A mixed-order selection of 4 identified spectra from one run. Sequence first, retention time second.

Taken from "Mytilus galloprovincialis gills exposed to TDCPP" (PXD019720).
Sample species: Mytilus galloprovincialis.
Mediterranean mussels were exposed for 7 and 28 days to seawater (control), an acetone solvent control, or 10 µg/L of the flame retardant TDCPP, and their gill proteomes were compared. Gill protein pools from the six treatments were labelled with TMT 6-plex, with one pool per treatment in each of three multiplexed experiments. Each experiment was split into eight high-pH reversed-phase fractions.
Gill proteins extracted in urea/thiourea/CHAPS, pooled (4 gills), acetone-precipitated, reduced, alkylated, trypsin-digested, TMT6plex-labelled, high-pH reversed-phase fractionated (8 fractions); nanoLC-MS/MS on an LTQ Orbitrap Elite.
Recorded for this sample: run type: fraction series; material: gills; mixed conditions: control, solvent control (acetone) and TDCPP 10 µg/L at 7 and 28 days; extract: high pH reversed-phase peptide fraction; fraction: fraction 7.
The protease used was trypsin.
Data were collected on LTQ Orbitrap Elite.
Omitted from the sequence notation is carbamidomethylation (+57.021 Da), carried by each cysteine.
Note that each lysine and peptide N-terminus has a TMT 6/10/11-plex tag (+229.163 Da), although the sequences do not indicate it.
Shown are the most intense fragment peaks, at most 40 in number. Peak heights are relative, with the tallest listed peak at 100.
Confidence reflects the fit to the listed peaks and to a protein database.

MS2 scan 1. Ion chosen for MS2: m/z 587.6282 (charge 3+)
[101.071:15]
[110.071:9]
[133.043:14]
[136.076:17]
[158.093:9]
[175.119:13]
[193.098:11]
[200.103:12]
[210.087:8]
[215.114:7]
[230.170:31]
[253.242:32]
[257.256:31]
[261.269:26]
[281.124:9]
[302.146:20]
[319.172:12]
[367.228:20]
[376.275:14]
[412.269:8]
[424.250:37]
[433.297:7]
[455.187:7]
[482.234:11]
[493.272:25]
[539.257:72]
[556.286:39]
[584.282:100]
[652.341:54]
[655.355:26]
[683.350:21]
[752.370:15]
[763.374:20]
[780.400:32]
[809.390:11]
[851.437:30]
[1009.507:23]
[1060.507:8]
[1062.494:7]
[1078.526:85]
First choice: HGCVS(-18.01)GTAQLGYSGR [0.90]
Peak annotations: 584.282: b3+ | 1078.526: y11+ | 539.257: y5+ | 652.341: y6+ | 556.286: a3+ | 424.250: b2+ | 780.400: y7+ | 230.170: cleaved tag | 851.437: y8+ | 655.355: a4+ | 1009.507: y10+ | 683.350: b4+ | 302.146: y3-NH3+ | 367.228: b1+ | 763.374: y7-NH3+ | 136.076: imm(Y) | 752.370: b5+ | 101.071: imm(Q) | 133.043: imm(C(cam)) | 175.119: y1+ | 200.103: int(AQ) | 319.172: y3+ | 809.390: b6+ | 482.234: y4+ | 110.071: imm(H) | 158.093: y1-NH3+ | 1060.507: y11-H2O+ | 215.114: y2-NH3+
Retention time: 60.6 min

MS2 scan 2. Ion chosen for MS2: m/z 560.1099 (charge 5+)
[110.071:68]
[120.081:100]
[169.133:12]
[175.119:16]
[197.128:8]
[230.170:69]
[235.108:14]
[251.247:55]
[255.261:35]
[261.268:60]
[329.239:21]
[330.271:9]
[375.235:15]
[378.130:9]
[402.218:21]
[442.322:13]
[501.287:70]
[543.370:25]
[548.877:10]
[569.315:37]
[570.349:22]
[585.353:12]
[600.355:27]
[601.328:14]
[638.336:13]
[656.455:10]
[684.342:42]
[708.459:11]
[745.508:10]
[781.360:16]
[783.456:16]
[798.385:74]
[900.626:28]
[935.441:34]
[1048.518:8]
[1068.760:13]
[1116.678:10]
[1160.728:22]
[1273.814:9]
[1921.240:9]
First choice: VLTKPVFQDFDLHNN(+0.98)GHVTR [0.99]
Peak annotations: 120.081: imm(F) | 798.385: y7+ | 230.170: cleaved tag | 110.071: imm(H) | 684.342: y6+ | 569.315: y5+ | 935.441: y8+ | 900.626: b4+ | 543.370: b3+ | 329.239: b1+ | 175.119: y1+ | 781.360: y7-NH3+ | 375.235: y3+ | 442.322: b2+ | 169.133: int(PV-CO) | 548.877: b6++ | 378.130: int(DFD) | 1048.518: y9+ | 197.128: int(PV)
Retention time: 127.7 min

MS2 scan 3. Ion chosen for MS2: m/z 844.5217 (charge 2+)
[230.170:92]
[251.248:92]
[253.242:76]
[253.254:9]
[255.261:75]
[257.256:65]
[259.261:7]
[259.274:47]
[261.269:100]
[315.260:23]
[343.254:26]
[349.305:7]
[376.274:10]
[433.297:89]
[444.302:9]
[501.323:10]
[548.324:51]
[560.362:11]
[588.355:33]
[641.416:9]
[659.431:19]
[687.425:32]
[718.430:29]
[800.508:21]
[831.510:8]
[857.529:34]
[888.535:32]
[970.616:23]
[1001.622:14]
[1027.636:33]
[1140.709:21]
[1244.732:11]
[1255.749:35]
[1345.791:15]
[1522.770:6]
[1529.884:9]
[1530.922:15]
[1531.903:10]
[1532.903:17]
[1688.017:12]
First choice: ITGSVLGLGIN(+0.98)GK [0.99]
Peak annotations: 230.170: cleaved tag | 433.297: y2+ | 548.324: y3+ | 1255.749: b11+ | 857.529: b7+ | 588.355: b4+ | 1027.636: b9+ | 888.535: y7+ | 687.425: b5+ | 718.430: y5+ | 343.254: b1+ | 970.616: b8+ | 315.260: a1+ | 800.508: b6+ | 1140.709: b10+ | 659.431: a5+ | 1345.791: y12+ | 1001.622: y8+ | 1244.732: y11+ | 560.362: a4+ | 376.274: y1+ | 501.323: b3+ | 444.302: b2+ | 831.510: y6+
Retention time: 164.0 min

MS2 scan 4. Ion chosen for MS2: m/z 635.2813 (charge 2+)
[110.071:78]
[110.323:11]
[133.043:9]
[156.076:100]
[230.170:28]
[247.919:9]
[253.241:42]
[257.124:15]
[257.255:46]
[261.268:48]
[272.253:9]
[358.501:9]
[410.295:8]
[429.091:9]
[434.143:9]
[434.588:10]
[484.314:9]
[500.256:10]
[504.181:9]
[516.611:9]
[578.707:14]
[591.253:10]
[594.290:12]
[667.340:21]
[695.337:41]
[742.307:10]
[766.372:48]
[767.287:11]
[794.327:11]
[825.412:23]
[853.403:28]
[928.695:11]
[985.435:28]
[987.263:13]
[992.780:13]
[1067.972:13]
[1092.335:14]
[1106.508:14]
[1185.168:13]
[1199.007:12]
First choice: FCGTASCTH [0.99]
Peak annotations: 156.076: y1+ | 110.071: imm(H) | 766.372: b5+ | 695.337: b4+ | 230.170: cleaved tag | 853.403: b6+ | 825.412: a6+ | 667.340: a4+ | 257.124: y2+ | 594.290: b3+ | 133.043: imm(C(cam)) | 504.181: y4+
Retention time: 53.6 min